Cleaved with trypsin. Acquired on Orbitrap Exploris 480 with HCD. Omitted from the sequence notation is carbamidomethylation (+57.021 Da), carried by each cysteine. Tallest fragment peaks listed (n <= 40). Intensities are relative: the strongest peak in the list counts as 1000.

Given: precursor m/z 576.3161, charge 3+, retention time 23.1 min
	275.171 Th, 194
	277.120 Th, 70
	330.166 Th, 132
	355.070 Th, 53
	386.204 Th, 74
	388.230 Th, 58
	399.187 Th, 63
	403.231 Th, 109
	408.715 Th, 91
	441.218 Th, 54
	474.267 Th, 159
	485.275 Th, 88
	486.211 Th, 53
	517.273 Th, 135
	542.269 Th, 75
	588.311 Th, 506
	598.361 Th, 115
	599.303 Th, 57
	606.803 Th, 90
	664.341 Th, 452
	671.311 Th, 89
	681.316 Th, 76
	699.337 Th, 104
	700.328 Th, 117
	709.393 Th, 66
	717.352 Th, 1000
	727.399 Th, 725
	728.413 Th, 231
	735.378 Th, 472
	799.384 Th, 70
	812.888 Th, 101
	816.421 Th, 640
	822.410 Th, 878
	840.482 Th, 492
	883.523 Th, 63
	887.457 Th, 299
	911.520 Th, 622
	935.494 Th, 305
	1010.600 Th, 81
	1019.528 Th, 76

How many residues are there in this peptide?
Peptide length = 16 residues.

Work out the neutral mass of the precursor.
1725.926 Da. Working: subtract the proton mass 1.00728 from the m/z, then multiply by 3.

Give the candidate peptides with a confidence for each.
#1 KIQDLELAVENAQGAK, 0.99

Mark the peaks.
275.171 (y3 +GAK); 403.231 (y4 +Q); 474.267 (y5 +A); 588.311 (y6 +N); 717.352 (y7 +E); 816.421 (y8 +V); 408.715 (y8++); 887.457 (y9 +A); 485.275 (b4); 598.361 (b5 +L); 727.399 (b6 +E); 840.482 (b7 +L); 911.520 (b8 +A); 386.204 (y4-NH3); 699.337 (y7-H2O); 700.328 (y7-NH3); 709.393 (b6-H2O); 883.523 (a8)
Further peaks fit a co-eluting peptide: TDLSAFENVR, 2+, precursor 576.29. Ions: 330.166 (b3); 388.230 (y3); 517.273 (y4); 664.341 (y5); 735.378 (y6); 822.410 (y7); 935.494 (y8)